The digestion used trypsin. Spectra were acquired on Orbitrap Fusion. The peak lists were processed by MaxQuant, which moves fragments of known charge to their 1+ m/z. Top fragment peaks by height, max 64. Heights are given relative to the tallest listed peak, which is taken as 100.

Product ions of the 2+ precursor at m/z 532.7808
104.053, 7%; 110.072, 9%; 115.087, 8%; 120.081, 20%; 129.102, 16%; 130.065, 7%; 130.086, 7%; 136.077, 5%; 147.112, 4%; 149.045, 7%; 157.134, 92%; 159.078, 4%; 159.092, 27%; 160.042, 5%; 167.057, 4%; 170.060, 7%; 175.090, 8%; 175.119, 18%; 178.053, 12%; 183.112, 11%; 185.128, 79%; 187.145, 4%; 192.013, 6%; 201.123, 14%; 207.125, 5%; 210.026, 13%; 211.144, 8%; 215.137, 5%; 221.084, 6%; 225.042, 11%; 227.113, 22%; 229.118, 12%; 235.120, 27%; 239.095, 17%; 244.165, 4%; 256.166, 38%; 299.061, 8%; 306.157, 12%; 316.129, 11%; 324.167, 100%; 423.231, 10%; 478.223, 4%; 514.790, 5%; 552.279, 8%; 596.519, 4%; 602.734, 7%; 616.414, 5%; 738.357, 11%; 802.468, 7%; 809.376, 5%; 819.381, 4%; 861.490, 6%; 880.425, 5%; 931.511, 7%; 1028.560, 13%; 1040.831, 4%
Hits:
#1 ALAAWEVPHA (secure, 99%)
Modifications: none
Monoisotopic mass: 1063.5451 Da
Matched intensity: 61%
Cleavages seen: 7 of 9
Precursor neutral mass: 1063.547 Da
Order not shown by the fragments: A1-L2, H9-A10
Assignments: 227.113 -> y2 +HA; 324.167 -> y3 +P; 423.231 -> y4 +V; 552.279 -> y5 +E; 738.357 -> y6 +W; 880.425 -> y8 +AA; 185.128 -> b2 +AL; 256.166 -> b3 +A; 306.157 -> y3-H2O; 157.134 -> a2; 201.123 -> internal EV-CO; 207.125 -> internal PH-CO; 229.118 -> internal EV; 235.120 -> internal PH; 316.129 -> internal WE; 110.072 -> H immonium; 159.092 -> W immonium